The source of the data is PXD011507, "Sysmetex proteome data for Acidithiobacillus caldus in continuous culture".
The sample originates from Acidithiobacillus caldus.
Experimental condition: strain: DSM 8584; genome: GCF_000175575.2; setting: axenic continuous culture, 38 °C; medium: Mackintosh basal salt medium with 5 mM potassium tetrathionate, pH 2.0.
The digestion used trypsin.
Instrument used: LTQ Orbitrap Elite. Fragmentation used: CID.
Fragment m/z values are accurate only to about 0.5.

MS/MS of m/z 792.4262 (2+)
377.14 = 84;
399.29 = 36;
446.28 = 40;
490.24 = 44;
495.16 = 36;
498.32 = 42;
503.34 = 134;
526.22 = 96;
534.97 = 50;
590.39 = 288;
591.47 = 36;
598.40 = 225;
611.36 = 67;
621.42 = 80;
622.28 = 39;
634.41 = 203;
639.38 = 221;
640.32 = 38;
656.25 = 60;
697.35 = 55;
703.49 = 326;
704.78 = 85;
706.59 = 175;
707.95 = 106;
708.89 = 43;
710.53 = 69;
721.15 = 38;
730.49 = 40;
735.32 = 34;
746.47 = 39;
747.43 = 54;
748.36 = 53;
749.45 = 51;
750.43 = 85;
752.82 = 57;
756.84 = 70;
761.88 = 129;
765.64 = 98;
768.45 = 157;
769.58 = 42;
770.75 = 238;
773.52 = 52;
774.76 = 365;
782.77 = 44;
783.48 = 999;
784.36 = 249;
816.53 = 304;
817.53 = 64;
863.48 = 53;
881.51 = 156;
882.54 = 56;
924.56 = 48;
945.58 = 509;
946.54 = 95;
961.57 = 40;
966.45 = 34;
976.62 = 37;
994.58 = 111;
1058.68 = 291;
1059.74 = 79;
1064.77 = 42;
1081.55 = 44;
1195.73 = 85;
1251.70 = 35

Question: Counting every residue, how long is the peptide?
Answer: 15 residues in total.

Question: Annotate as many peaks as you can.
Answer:
m/z 446.28: y4
m/z 503.34: y5 +G
m/z 590.39: y6 +S
m/z 703.49: y7 +L
m/z 816.53: y8 +I
m/z 945.58: y9 +E
m/z 1058.68: y10 +L
m/z 1195.73: y11 +H
m/z 598.40: y11(2+)
m/z 706.59: y13(2+) +TD
m/z 526.22: b5
m/z 639.38: b6 +L
m/z 768.45: b7 +E
m/z 881.51: b8 +I
m/z 994.58: b9 +L
m/z 1081.55: b10 +S
m/z 1251.70: b12 +GL
m/z 621.42: b6-H2O
m/z 750.43: b7-H2O
m/z 863.48: b8-H2O
m/z 976.62: b9-H2O
m/z 498.32: a5
m/z 611.36: a6
m/z 783.48: precursor-H2O(2+)
m/z 591.47: y6+i
m/z 622.28: b6-H2O+i
m/z 640.32: b6+i
m/z 769.58: b7+i
m/z 817.53: y8+i
m/z 882.54: b8+i
m/z 946.54: y9+i
m/z 1059.74: y10+i

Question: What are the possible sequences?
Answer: {"ATTDHLEILSGLASR": "secure"}

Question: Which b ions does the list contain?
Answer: b5, b6, b7, b8, b9, b10 and b12.

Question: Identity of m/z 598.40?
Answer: The signal at m/z 598.40 corresponds to y11(2+), namely the last 11 residues (HLEILSGLASR), charge 2+.

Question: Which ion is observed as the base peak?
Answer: Peak m/z 783.48 -> precursor-H2O(2+): the whole peptide after loss of water.

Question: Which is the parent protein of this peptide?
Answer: Transcriptional regulator (BAE30_03840, A0A1E7YZ47), residues 107 to 121 (other genes whose proteins hold it: 1).